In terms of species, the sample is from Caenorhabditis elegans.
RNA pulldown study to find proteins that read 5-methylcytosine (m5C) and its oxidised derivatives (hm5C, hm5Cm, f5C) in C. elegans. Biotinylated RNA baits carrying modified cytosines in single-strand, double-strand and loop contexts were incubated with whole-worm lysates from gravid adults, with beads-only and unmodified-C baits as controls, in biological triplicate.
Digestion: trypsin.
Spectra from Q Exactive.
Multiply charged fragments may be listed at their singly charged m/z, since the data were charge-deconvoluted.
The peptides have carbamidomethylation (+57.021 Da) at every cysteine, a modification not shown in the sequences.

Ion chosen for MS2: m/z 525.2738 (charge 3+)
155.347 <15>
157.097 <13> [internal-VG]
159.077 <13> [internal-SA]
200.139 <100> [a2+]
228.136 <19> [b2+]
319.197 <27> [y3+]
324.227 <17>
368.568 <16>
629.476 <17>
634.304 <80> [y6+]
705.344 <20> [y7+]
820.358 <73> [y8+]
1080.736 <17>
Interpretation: NILSAVGVDADAETAK
Conf.: 0.90
Modified residues: none | Calculated mass: 1572.7995 Da | Precursor error: +0.0 ppm | Share of listed intensity explained: 81% | Bonds covered: 5 of 15 | From protein: Large ribosomal subunit protein P2 (rplp-2.2, Q9U1X9) | Taxon: Caenorhabditis elegans | Order taken from the database: N1-I2, L3-V8, D11-E13, T14-K16